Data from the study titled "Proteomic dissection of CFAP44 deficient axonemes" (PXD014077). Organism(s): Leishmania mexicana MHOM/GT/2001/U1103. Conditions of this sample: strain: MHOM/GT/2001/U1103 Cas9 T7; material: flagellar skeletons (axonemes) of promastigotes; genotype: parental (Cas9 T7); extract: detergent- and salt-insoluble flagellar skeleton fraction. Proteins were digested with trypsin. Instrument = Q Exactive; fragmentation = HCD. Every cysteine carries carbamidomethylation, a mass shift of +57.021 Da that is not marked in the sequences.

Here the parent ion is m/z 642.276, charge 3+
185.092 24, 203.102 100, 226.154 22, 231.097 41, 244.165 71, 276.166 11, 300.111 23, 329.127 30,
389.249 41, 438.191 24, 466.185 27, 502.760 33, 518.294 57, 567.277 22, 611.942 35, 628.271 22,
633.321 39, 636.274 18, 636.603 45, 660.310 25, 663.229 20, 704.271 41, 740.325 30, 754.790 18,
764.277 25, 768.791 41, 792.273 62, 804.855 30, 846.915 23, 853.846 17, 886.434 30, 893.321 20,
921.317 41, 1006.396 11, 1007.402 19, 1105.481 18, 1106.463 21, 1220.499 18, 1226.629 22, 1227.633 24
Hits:
1) CRECGEETNRDELTR	0.90
Mods: only the fixed ones; Calculated mass: 1923.8163 Da; Bonds covered: 10 of 14; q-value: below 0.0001; Observed mass: 1923.806 Da; Stretches of unproven order: C1-R2, T8-R10, T14-R15
Matched peaks: 203.102 = internal-ET-CO | 231.097 = internal-ET | 276.166 = y(2) | 300.111 = b(2)-NH3 | 389.249 = y(3) | 502.760 = y(8)(2+) | 518.294 = y(4) | 567.277 = y(9)(2+) | 633.321 = y(5) | 636.274 = precursor-H2O(3+) | 636.603 = precursor-NH3(3+) | 660.310 = y(11)(2+) | 663.229 = b(5) | 704.271 = b(11)(2+) | 740.325 = y(12)(2+) | 764.277 = a(6) | 768.791 = b(12)(2+) | 792.273 = b(6) | 804.855 = y(13)(2+) | 886.434 = y(7)-NH3 | 893.321 = a(7) | 921.317 = b(7)